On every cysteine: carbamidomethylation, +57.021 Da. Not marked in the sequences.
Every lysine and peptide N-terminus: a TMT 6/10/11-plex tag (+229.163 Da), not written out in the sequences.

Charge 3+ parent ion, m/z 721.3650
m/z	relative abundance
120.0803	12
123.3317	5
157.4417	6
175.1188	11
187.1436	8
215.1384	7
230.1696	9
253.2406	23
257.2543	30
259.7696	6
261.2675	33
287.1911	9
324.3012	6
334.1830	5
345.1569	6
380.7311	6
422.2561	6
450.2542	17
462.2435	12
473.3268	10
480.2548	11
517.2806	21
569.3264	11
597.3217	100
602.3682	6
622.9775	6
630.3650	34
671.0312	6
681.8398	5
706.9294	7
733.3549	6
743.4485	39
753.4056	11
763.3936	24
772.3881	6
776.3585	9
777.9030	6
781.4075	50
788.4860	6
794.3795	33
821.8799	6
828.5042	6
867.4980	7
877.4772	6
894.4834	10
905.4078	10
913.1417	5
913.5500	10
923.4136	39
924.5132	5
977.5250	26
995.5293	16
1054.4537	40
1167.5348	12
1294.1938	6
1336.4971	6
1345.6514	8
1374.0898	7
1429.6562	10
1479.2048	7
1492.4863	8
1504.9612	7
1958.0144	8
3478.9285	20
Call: GYFPSITLMEGGAETGFR
Conf.: firm
Next best: none close
Calculated mass: 2161.0717 Da
Precursor mass error: +0.7 ppm
Share of listed intensity explained: 54%
Cleavages seen: 11 of 17
Precursor neutral mass: 2161.073 Da
Order not shown by the fragments: P4-S5, G11-E14, T15-F17
Peaks accounted for:
120.0803 → Imm-F
175.1188 → y1+
187.1436 → int IT-CO
215.1384 → int IT
230.1696 → whole tag
287.1911 → b1+
422.2561 → a2+
450.2542 → b2+
462.2435 → y4-H2O+
480.2548 → y4+
569.3264 → a3+
597.3217 → b3+
753.4056 → a5+
763.3936 → b5-H2O+
776.3585 → y8-H2O+
781.4075 → b5+
794.3795 → y8+
894.4834 → b6+
905.4078 → y9-H2O+
923.4136 → y9+
977.5250 → b7-H2O+
995.5293 → b7+
1054.4537 → y10+
1167.5348 → y11+

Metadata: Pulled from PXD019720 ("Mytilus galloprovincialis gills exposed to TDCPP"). The sample was taken from Mytilus galloprovincialis. Conditions of this sample: run type: fraction series; material: gills; mixed conditions: control, solvent control (acetone) and TDCPP 10 µg/L at 7 and 28 days; extract: high pH reversed-phase peptide fraction; fraction: fraction 6. The digesting enzyme was trypsin. Data acquired on LTQ Orbitrap Elite.